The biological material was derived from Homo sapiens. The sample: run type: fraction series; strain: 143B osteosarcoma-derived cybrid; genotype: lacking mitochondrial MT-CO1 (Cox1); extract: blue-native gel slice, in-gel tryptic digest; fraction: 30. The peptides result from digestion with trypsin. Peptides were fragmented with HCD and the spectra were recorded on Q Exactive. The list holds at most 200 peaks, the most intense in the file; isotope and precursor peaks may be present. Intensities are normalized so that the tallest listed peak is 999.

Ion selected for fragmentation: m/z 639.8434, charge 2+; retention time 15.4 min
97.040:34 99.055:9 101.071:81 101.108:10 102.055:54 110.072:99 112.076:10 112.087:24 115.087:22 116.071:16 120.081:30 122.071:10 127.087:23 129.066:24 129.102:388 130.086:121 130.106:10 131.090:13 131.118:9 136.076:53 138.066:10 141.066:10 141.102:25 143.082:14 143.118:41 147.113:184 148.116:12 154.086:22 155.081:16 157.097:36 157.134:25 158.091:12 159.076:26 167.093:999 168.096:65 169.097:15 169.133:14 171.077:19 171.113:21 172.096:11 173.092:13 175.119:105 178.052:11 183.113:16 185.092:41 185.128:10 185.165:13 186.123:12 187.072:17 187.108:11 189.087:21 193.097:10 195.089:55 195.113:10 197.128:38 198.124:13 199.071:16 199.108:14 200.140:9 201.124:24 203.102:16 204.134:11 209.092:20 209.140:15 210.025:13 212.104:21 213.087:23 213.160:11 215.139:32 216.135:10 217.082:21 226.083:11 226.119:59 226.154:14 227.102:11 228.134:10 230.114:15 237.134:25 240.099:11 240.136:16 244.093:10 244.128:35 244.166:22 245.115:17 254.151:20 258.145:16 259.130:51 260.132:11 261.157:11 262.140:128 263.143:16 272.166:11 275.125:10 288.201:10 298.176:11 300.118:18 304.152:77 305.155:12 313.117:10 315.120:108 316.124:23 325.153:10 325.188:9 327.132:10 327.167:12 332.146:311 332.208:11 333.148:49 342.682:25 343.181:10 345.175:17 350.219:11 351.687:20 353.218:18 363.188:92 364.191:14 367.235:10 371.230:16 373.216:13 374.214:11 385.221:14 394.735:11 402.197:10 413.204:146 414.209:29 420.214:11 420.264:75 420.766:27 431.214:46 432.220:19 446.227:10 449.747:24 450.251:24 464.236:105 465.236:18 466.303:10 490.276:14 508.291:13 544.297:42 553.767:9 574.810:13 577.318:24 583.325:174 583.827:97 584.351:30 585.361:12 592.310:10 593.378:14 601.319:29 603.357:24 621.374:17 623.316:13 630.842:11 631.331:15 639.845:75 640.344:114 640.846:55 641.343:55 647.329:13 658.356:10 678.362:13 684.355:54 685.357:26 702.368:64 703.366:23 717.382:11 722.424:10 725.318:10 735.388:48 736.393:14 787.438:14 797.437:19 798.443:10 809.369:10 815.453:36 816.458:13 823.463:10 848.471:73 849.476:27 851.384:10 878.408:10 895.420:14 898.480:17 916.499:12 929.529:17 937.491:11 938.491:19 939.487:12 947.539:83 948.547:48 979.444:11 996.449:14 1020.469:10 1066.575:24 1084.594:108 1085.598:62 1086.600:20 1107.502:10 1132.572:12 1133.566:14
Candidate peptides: {"H(+57.02)HVLGTITTDK": "weak, 60%", "(+57.02)-HHVLGTITTDK": "very weak, 30%"}
Precursor neutral mass: 1277.672 Da
Explained peaks (top candidate): 167.09 a1; 129.10 y1-H2O; 332.15 b2; 147.11 y1; 413.20 b3-H2O; 262.14 y2; 130.09 y1-NH3; 640.34 precursor^2+ isotope; 1084.59 y10; 464.24 y4; 110.07 imm. H; 363.19 y3; 947.54 y9; 304.15 a2; 639.85 precursor^2+; 848.47 y8; 168.10 a1 isotope; 702.37 b6; 1085.60 y10 isotope; 640.85 precursor^2+ 2nd isotope; 641.34 precursor^2+ 3rd isotope; 684.36 b6-H2O; 333.15 b2 isotope; 735.39 y7; 948.55 y9 isotope; 431.21 b3; 544.30 b4; 185.09 internal TT-H2O; 143.12 internal LG-CO; 197.13 internal TI-H2O; 815.45 b7; 244.13 y2-H2O; 215.14 internal TI; 414.21 b3-H2O isotope; 601.32 b5; 849.48 y8 isotope; 159.08 internal GT; 685.36 b6-H2O isotope; 237.13 internal HV; 342.68 b6-H2O^2+; 449.75 b8-H2O^2+; 577.32 y5; 450.25 b8-H2O^2+ isotope; 703.37 b6 isotope; 171.11 internal LG; 217.08 internal TD; 189.09 internal TD-CO; 1086.60 y10 2nd isotope; 351.69 b6^2+; 432.22 b3 isotope; 797.44 b7-H2O; 465.24 y4 isotope; 345.18 y3-H2O; 245.12 y2-NH3; 929.53 y9-H2O; 898.48 b8-H2O; 371.23 internal VLGT; 203.10 internal TT; 199.07 internal TD-H2O; 263.14 y2 isotope; 209.14 internal HV-CO; 631.33 precursor-NH3^2+; 736.39 y7 isotope; 1133.57 b10 isotope; 364.19 y3 isotope; 185.17 internal VL-CO; 816.46 b7 isotope; 678.36 y6; 131.09 y1-NH3 isotope; 1132.57 b10; 916.50 b8; 305.16 a2 isotope; 148.12 y1 isotope; 350.22 internal HVL; 717.38 y7-H2O; 213.16 internal VL; 630.84 precursor-H2O^2+; 798.44 b7-H2O isotope; 130.11 y1-H2O isotope; 446.23 y4-H2O; 101.11 imm. K; 141.07 internal GT-H2O; 343.18 b6-H2O^2+ isotope